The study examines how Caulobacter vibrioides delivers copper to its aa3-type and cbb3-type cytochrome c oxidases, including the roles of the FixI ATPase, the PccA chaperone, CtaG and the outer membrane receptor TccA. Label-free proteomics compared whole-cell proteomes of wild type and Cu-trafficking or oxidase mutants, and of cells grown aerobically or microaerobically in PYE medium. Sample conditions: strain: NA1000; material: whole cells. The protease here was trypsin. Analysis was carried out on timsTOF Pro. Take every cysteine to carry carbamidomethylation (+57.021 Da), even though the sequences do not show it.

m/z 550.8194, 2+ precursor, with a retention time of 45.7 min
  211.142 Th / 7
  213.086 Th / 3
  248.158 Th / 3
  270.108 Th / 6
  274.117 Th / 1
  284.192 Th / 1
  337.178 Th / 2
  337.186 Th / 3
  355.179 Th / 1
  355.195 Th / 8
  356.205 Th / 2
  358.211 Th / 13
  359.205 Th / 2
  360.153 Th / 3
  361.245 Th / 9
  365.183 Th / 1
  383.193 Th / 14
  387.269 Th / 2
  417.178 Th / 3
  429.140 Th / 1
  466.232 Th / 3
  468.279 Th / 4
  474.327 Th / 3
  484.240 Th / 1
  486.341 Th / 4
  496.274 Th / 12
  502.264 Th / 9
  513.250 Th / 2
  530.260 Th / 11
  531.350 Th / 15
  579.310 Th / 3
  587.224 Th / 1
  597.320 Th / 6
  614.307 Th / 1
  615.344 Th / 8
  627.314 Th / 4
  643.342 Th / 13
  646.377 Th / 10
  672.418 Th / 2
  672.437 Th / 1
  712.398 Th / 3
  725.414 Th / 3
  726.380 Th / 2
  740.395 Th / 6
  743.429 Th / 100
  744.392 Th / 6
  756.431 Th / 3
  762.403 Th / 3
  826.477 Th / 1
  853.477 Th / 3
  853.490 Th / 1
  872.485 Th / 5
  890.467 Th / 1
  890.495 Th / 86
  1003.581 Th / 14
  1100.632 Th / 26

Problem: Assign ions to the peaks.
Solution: 248.158 = y2 +TK | 361.245 = y3 +I | 474.327 = y4 +L | 531.350 = y5 +G | 646.377 = y6 +D | 743.429 = y7 +P | 890.495 = y8 +F | 1003.581 = y9 +I | 211.142 = b2 +PI | 358.211 = b3 +F | 627.314 = b6 +PDG | 740.395 = b7 +L | 853.477 = b8 +I | 725.414 = y7-H2O | 872.485 = y8-H2O | 712.398 = a7 | 1100.632 = precursor | 213.086 = internal-PD | 270.108 = internal-PDG | 360.153 = internal-FPD | 383.193 = internal-PDGL | 417.178 = internal-FPDG | 496.274 = internal-PDGLI | 597.320 = internal-PDGLIT

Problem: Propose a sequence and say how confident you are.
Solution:
* PIFPDGLITK, 0.99

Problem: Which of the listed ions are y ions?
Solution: y2, y3, y4, y5, y6, y7, y8 and y9.

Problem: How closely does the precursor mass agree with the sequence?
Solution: Against the calculated m/z of 550.8211, the error is -3.2 ppm.

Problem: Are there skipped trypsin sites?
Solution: No, none.

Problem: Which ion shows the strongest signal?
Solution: What appears at m/z 743.429 is y7, namely the last 7 residues (PDGLITK), charge 1+.